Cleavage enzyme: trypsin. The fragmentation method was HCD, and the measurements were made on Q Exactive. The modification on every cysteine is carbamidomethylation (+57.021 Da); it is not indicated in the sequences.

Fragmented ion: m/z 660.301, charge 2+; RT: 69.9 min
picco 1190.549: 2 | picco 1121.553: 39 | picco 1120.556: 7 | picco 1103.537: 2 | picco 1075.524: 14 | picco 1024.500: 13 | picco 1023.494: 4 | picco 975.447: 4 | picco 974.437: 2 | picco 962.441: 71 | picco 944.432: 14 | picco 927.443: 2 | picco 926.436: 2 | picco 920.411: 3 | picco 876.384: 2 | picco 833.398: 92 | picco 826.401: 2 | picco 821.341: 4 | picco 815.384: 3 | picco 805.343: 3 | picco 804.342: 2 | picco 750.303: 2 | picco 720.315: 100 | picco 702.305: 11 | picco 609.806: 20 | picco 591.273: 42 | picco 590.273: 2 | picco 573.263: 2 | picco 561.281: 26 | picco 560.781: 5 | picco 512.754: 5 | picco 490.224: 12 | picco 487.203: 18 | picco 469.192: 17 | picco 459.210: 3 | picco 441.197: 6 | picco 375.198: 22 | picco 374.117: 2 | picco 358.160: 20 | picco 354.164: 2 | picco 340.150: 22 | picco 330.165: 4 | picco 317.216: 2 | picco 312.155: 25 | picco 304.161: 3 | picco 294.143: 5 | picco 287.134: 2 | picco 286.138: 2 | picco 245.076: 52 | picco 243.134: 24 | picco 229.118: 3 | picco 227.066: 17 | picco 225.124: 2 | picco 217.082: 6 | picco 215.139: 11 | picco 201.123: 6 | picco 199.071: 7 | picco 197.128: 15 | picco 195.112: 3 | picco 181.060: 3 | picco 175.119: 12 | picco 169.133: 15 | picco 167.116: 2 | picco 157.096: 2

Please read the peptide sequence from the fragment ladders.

The precursor ion at m/z 660.301 carries charge 2+, so its neutral mass is 1318.587 Da.

y series, C-terminal residue first, counted from water plus a proton (19.018):
y1 175.119: +156.101 = R
y2 304.161: +129.042 = E
y3 375.198: +71.037 = A
y4 490.224: +115.026 = D
y5 591.273: +101.049 = T
y6 720.315: +129.042 = E
y7 833.398: +113.083 = L/I
y8 962.441: +129.043 = E
y9 1075.524: +113.083 = L/I
y10 1190.549: +115.025 = D
The whole peptide (MH+) lies 129.05 above the last y ion, matching E

From the N-terminus, the b series, with one proton (1.007) as its origin:
b2 245.076: +244.069 = tentatively D + E, or M(+15.99) + P, order unknown
b3 358.160: +113.084 = L/I
b4 487.203: +129.043 = E

The matching sequence is EDIEIETDAER, which has a calculated mass of 1318.589 Da. The mass differences alone cannot distinguish L from I.

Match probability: 0.99
Assigned peaks: 175.119 [y(1)], 304.161 [y(2)], 375.198 [y(3)], 490.224 [y(4)], 591.273 [y(5)], 720.315 [y(6)], 833.398 [y(7)], 962.441 [y(8)], 1075.524 [y(9)], 1190.549 [y(10)], 245.076 [b(2)], 358.160 [b(3)], 487.203 [b(4)], 287.134 [y(2)-NH3], 573.263 [y(5)-H2O], 702.305 [y(6)-H2O], 815.384 [y(7)-H2O], 944.432 [y(8)-H2O], 227.066 [b(2)-H2O], 340.150 [b(3)-H2O], 469.192 [b(4)-H2O], 217.082 [a(2)], 330.165 [a(3)], 459.210 [a(4)], 201.123 [internal DI-CO], 215.139 [internal IE-CO], 225.124 [internal IE-H2O], 229.118 [internal DI], 243.134 [internal IE]